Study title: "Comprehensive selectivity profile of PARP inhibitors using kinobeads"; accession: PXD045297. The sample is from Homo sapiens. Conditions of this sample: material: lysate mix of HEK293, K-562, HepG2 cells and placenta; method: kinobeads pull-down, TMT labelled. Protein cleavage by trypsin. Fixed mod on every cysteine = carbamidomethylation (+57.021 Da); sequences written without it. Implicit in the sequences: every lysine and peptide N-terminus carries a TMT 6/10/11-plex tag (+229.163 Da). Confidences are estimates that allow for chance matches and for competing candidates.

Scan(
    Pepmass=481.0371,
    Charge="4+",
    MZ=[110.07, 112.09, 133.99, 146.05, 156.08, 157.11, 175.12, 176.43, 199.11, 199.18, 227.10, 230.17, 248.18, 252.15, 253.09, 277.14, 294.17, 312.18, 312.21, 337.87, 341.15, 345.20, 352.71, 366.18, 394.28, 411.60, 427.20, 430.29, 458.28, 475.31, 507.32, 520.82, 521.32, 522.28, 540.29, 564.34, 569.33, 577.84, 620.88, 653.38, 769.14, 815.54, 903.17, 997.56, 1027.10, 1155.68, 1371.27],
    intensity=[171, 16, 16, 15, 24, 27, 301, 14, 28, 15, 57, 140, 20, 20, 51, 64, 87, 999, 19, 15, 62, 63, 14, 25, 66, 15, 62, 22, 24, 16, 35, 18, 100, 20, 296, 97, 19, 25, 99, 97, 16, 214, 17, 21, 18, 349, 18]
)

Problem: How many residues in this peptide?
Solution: 12 residues in total.

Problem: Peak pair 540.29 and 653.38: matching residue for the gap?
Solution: The distance between the peaks is 113.09, which fits the residue mass of leucine or isoleucine (L/I), 113.08.

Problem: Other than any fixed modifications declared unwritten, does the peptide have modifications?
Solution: Modifications to report: none.

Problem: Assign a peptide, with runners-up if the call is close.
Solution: DLKPENLILDHR
Match probability: 99%

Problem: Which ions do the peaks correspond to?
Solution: {"immonium H": 110.07, "immonium R-NH3": 112.09, "y1-H2O": 157.11, "y1": 175.12, "PE-CO internal": 199.11, "PE internal": 227.10, "whole tag": 230.17, "DH internal": 253.09, "y2-H2O": 294.17, "y2": 312.18, "PEN internal": 341.15, "b1": 345.20, "LDH internal": 366.18, "y3": 427.20, "a2": 430.29, "b2": 458.28, "b5++": 521.32, "y4-H2O": 522.28, "y4": 540.29, "b6-H2O++": 569.33, "y5": 653.38, "b3": 815.54, "b6": 1155.68}

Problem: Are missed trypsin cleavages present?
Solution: Count: 0.